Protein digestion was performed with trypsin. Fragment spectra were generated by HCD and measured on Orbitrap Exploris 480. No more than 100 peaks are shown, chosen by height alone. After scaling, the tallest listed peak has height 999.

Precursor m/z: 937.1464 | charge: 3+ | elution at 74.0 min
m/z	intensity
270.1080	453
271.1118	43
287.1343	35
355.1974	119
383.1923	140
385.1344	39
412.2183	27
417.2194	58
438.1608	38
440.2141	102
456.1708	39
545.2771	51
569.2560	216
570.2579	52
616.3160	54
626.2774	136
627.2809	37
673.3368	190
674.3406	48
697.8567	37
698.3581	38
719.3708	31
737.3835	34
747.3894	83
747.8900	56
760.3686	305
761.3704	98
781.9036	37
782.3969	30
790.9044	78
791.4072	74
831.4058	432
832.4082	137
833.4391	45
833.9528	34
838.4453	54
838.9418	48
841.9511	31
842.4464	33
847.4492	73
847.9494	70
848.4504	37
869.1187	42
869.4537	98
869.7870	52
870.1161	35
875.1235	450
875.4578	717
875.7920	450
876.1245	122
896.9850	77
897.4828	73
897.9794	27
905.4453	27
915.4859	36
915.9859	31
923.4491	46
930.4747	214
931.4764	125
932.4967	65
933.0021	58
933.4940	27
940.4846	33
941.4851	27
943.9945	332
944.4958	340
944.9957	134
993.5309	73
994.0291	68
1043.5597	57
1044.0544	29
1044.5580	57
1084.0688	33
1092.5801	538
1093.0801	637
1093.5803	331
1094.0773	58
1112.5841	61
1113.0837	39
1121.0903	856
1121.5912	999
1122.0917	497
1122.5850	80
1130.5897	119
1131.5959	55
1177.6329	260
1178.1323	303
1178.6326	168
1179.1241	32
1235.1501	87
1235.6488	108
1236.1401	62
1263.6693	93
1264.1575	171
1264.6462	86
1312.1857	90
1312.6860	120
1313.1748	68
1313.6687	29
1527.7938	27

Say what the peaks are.
417.2194 [y4], 545.2771 [y5], 616.3160 [y6], 673.3368 [y7], 760.3686 [y8], 831.4058 [y9], 930.4747 [y10], 1043.5597 [y11], 1130.5897 [y12], 841.9511 [y17(2+)], 915.4859 [y18(2+)], 943.9945 [y19(2+)], 993.5309 [y20(2+)], 1092.5801 [y22(2+)], 1121.0903 [y23(2+)], 1177.6329 [y24(2+)], 1235.1501 [y25(2+)], 1263.6693 [y26(2+)], 1312.1857 [y27(2+)], 875.1235 [y27(3+)], 456.1708 [b5], 569.2560 [b6], 626.2774 [b7], 923.4491 [b10], 940.4846 [b19(2+)], 1112.5841 [y12-18], 833.4391 [y17-17(2+)], 438.1608 [b5-18], 905.4453 [b10-18], 270.1080 [int. DPG], 287.1343 [int. ASGA], 355.1974 [int. GPTV], 383.1923 [int. PGDL], 385.1344 [int. DPGD], 440.2141 [int. PGDLG], 271.1118 [int. DPG+i], 570.2579 [b6+i], 627.2809 [b7+i], 674.3406 [y7+i], 761.3704 [y8+i], 832.4082 [y9+i], 842.4464 [y17(2+)+i], 875.4578 [y27(3+)+i], 875.7920 [y27(3+)+2i], 876.1245 [y27(3+)+3i], 915.9859 [y18(2+)+i], 931.4764 [y10+i], 944.4958 [y19(2+)+i], 944.9957 [y19(2+)+2i], 994.0291 [y20(2+)+i], 1044.5580 [y11+i], 1093.0801 [y22(2+)+i], 1093.5803 [y22(2+)+2i], 1094.0773 [y22(2+)+3i], 1121.5912 [y23(2+)+i], 1122.0917 [y23(2+)+2i], 1122.5850 [y23(2+)+3i], 1131.5959 [y12+i], 1178.1323 [y24(2+)+i], 1178.6326 [y24(2+)+2i], 1179.1241 [y24(2+)+3i], 1235.6488 [y25(2+)+i], 1236.1401 [y25(2+)+2i], 1312.6860 [y27(2+)+i]

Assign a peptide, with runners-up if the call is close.
ADPGDLGPTVGFRPEAVSLVASGAQGANR
Match probability: 0.99
Other candidates: -